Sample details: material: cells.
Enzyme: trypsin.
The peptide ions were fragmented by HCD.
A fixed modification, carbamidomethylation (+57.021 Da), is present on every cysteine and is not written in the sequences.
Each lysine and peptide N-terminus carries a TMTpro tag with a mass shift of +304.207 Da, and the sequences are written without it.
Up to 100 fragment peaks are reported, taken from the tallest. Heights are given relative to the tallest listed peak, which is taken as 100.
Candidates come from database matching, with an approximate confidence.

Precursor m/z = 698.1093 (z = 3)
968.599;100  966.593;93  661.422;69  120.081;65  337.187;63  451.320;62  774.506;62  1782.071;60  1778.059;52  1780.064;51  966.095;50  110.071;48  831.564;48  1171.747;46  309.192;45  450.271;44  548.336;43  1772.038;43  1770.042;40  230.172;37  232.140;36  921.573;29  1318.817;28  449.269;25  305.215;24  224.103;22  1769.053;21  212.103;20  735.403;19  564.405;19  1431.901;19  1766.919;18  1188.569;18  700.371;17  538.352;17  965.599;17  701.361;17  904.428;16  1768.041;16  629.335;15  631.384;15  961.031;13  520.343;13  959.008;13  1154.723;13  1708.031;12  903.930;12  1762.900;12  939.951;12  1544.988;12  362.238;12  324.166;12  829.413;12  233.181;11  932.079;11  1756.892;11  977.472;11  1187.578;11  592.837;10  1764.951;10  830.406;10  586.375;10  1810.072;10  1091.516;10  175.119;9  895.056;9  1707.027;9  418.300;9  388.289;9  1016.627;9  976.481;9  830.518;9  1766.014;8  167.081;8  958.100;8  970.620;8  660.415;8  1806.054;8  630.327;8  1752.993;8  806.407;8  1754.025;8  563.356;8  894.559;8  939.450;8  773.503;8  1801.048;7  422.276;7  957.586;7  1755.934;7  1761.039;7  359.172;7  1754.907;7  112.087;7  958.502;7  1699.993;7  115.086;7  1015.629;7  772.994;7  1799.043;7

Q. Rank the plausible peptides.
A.
- GSVLLFPSRPGLLK	0.99

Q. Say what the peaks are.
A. 661.42 b4, 120.08 imm. F, 451.32 y1, 774.51 b5, 831.56 y5, 1171.75 y8, 548.34 b3, 921.57 b6, 1318.82 y9, 449.27 b2, 305.22 cleaved tag, 564.41 y2, 1431.90 y10, 631.38 b9++, 520.34 a3, 1154.72 y8-NH3, 1544.99 y11, 362.24 b1, 586.38 y8++, 112.09 imm. R-NH3, 772.99 y11++

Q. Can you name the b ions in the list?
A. b1, b2, b3, b4, b5, b6 and b9.

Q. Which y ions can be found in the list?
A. y1, y2, y5, y8, y9, y10 and y11.

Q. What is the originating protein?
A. tRNA (34-2'-O)-methyltransferase regulator WDR6 (WDR6, Q9NNW5), residues 513 to 526.